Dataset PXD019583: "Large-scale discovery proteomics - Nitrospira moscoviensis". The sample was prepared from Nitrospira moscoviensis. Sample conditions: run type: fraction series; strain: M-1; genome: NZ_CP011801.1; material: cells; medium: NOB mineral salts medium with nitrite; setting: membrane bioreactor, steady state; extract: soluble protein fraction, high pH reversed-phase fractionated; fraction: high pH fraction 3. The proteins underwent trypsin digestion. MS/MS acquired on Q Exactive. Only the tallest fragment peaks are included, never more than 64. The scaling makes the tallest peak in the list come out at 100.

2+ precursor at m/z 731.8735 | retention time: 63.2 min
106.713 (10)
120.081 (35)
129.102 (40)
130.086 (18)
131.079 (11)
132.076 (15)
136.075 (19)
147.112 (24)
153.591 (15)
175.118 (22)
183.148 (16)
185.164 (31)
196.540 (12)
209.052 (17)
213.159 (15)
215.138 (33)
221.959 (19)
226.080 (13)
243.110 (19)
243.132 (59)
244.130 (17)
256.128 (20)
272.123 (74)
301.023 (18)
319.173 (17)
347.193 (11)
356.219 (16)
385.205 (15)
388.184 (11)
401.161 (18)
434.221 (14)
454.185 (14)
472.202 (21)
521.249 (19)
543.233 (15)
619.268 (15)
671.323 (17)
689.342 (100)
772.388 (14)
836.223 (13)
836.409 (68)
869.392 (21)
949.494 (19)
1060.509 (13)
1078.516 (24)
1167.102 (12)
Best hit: GDVIEIFPASSEAK
Probability: 0.99
Molecular formula: C65H103N15O23
Precursor error: -1.8 ppm
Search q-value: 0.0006
From protein: UvrABC system protein B (uvrB, A0A0K2GG86)
Residues: 196-209
Explained peaks:
* 147.112 = y1
* 347.193 = y3
* 434.221 = y4
* 521.249 = y5
* 689.342 = y7
* 836.409 = y8
* 949.494 = y9
* 272.123 = b3
* 385.205 = b4
* 129.102 = y1-H2O
* 130.086 = y1-NH3
* 244.130 = a3
* 185.164 = int VI-CO
* 213.159 = int VI
* 215.138 = int IE-CO
* 243.132 = int IE
* 256.128 = int PAS
* 472.202 = int PASSE
* 120.081 = immonium F